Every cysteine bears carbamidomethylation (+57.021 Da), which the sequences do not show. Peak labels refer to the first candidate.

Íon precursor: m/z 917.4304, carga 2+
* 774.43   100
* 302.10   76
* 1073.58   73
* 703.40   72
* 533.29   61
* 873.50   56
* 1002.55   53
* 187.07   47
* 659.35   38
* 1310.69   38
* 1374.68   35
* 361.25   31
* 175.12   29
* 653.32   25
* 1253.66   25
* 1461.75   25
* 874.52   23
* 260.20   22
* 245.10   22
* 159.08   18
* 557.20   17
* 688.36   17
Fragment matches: 260.20 -> y2; 361.25 -> y3; 533.29 -> y5; 703.40 -> y7; 774.43 -> y8; 873.50 -> y9; 1002.55 -> y10; 1073.58 -> y11; 659.35 -> y13 2+; 1374.68 -> y14; 1461.75 -> y15; 187.07 -> b2; 302.10 -> b3; 1310.69 -> y14-CH4SO; 159.08 -> a2; 245.10 -> internal-PM[Oxidation]
Assignment: GEDASGPM[Oxidation]AEVAGIGDTLK (prob. 99%)
Modified residues: oxidation on M8 | Chemical formula: C75H124N20O31S | Calculated mass: 1832.8462 Da | Matched intensity: 85% | Bonds covered: 13 of 18 | Species: Cupriavidus metallidurans | Precursor neutral mass: 1832.846 Da

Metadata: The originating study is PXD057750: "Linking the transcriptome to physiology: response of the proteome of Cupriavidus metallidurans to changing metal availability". Taxonomy: Cupriavidus metallidurans CH34. The sample: medium: Tris-buffered mineral salt medium with sodium gluconate. The proteins were cleaved with trypsin. These are HCD spectra acquired on Orbitrap Exploris 480.